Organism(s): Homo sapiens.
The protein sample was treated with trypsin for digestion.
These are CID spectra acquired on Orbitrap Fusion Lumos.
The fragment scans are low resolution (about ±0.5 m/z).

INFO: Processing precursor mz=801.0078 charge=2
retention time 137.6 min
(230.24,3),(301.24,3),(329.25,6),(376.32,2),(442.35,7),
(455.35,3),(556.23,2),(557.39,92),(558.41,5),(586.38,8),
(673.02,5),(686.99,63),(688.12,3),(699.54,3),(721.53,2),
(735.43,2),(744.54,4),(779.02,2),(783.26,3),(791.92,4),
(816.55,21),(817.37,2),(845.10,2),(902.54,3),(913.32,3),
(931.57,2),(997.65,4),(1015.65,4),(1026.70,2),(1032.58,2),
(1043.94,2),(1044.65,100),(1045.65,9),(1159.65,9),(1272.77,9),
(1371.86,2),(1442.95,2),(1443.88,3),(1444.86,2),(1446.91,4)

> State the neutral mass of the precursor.
The value is 1600.001 Da, the product of (m/z − 1.00728) and 2.

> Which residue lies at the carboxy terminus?
L/I, leucine or isoleucine.

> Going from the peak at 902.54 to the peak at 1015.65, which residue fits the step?
Subtraction gives 113.11, which matches the residue mass of leucine or isoleucine (L/I) (113.08).

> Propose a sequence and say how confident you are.
[TMT6plex]-VLDPFTIK[TMT6plex]PL
Estimated confidence: 0.95

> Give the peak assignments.
586.38 (y3 +K[TMT6plex]PL), 699.54 (y4 +I), 1044.65 (y7 +PFT), 1159.65 (y8 +D), 1272.77 (y9 +L), 329.25 (b1 +[TMT6plex]-V), 442.35 (b2 +L), 557.39 (b3 +D), 902.54 (b6 +PFT), 1015.65 (b7 +I), 686.99 (b8++ +K[TMT6plex]), 735.43 (b9++ +P), 1026.70 (y7-H2O), 997.65 (b7-H2O), 301.24 (a1), 791.92 (prec-H2O++), 558.41 (b3 iso1), 1045.65 (y7 iso1)